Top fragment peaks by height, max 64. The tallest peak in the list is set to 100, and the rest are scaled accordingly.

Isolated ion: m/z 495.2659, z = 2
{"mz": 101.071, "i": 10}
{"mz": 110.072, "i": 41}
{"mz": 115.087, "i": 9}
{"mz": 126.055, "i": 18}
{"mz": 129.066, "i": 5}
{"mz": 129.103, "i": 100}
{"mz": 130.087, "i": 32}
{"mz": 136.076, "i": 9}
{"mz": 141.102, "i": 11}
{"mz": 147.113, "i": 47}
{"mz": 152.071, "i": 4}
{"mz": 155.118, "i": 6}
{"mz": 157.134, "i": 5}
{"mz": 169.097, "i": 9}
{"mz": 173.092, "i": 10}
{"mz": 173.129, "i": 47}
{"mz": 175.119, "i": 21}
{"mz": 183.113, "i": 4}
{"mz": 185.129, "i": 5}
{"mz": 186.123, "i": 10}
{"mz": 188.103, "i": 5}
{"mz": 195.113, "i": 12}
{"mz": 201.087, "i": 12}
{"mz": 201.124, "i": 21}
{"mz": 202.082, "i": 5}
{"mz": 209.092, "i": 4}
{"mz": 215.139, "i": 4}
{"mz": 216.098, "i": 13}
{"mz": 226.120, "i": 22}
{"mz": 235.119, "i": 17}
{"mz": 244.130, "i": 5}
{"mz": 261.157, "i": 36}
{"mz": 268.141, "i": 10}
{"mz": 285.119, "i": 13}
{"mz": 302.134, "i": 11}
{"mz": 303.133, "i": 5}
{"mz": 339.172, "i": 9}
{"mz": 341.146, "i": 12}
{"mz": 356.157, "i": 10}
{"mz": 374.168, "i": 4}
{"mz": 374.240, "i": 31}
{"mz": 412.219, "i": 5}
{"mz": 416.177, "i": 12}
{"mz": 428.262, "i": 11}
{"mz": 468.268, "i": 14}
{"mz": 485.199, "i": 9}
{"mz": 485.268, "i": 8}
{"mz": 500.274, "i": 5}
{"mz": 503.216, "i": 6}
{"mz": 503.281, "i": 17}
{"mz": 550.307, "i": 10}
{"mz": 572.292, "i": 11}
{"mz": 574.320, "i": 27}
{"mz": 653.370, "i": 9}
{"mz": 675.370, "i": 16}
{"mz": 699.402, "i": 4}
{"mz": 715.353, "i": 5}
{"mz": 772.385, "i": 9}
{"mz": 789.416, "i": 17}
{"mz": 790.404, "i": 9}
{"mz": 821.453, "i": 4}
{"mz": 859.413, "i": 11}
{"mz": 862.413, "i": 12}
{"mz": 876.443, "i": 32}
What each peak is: {"129.103": "y1-18", "130.087": "y1-17", "147.113": "y1", "173.129": "a2", "183.113": "b2-18", "201.124": "b2", "244.130": "y2-17", "261.157": "y2", "285.119": "int SNT-18", "302.134": "int TAE", "303.133": "int SNT", "374.168": "int SNTA", "374.240": "y3", "416.177": "int NTAE", "485.268": "y4-18", "503.281": "y4", "574.320": "y5", "675.370": "y6", "772.385": "y7-17", "789.416": "y7", "859.413": "y8-17", "876.443": "y8"}
Suggested sequence: ISNTAELNK (confident, 99%)
PTMs: none | Monoisotopic mass: 988.5189 Da | Matched intensity: 54% | Bonds covered: 8 of 8 | Protein: Mitochondrial carrier protein (NCU03561, Q1K4V9) | Order taken from the database: none

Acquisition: In terms of species, the sample is from Neurospora crassa. Conditions of this sample: strain: FGSC 2489; genotype: wild type; medium: Vogel's salts, pre-grown on 2% sucrose; treatment: D-galacturonic acid + L-rhamnose; dose: 1 mM each; time: 2 minute. Protease for the digest: trypsin. Data acquired on Q Exactive.